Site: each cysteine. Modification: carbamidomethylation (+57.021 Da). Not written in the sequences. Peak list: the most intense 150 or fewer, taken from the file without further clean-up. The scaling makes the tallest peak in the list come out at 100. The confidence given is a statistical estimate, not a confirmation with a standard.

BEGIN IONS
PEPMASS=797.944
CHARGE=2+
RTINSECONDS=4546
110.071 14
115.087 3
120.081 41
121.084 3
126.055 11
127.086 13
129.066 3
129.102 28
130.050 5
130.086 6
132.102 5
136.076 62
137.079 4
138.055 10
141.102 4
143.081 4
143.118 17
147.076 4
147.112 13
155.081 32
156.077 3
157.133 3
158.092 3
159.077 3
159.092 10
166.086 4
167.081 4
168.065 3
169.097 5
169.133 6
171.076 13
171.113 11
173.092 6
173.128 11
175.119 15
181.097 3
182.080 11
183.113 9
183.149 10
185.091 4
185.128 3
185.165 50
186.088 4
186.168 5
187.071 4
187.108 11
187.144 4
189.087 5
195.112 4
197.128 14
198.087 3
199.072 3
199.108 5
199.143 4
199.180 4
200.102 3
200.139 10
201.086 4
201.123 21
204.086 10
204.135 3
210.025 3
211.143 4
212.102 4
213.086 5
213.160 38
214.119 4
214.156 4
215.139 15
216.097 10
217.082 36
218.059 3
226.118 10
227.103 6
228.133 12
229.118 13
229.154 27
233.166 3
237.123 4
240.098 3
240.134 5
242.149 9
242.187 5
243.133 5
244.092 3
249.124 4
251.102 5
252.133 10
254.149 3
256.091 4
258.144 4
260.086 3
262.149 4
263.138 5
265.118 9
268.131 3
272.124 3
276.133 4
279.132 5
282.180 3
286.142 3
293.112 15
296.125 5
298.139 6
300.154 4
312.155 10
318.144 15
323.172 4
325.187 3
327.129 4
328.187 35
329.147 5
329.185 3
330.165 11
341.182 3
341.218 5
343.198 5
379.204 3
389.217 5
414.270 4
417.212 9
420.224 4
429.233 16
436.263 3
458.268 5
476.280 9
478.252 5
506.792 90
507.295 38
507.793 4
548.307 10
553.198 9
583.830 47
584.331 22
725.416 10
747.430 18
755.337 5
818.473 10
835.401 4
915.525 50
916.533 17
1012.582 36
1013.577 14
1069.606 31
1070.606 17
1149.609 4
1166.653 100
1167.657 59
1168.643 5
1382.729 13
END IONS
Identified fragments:
PG-CO internal: 127.086
AG internal: 129.066
PA-CO internal: 141.102
PG internal: 155.081
y1-NH3+: 158.092
GT internal: 159.077
PA internal: 169.097
TP-CO internal: 171.113
IS-CO internal: 173.128
y1+: 175.119
TP-H2O internal: 181.097
IS-H2O internal: 183.113
a2+: 185.165
a2+ 13C: 186.168
TI-CO internal: 187.144
DT-CO internal: 189.087
PP internal: 195.112
TI-H2O internal: 197.128
DT-H2O internal: 199.072
TP internal: 199.108
IS internal: 201.123
b2+: 213.160
TI internal: 215.139
DT internal: 217.082
PAG internal: 226.118
LD internal: 229.118
PGP internal: 252.133
y2+: 262.149
LDT-H2O internal: 312.155
GPPA internal: 323.172
b3+: 328.187
LDT internal: 330.165
AGTI internal: 343.198
PGPPA internal: 420.224
b4+: 429.233
y9++: 458.268
y4+: 476.280
y10++: 506.792
y10++ 13C: 507.295
y10++ 13C2: 507.793
y12++: 583.830
y12++ 13C: 584.331
y7+: 747.430
y8+: 818.473
y9+: 915.525
y9+ 13C: 916.533
y10+: 1012.582
y10+ 13C: 1013.577
y11+: 1069.606
y11+ 13C: 1070.606
y12+: 1166.653
y12+ 13C: 1167.657
y14+: 1382.729
Candidate: VLDTPGPPAGTITISR (99%)
Formula: C70H119N19O23
Bonds covered: 11 of 15
From protein: Titin isoform X1 (ttn.2, A0AC58GHF7)
Residues: 27832-27847
Measured neutral mass: 1593.873 Da

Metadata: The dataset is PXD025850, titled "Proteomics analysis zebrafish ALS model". The sample derives from Danio rerio. Experimental condition: material: whole larvae; time: 6 days post fertilization. The protease here was trypsin. Analysis was carried out on Q Exactive.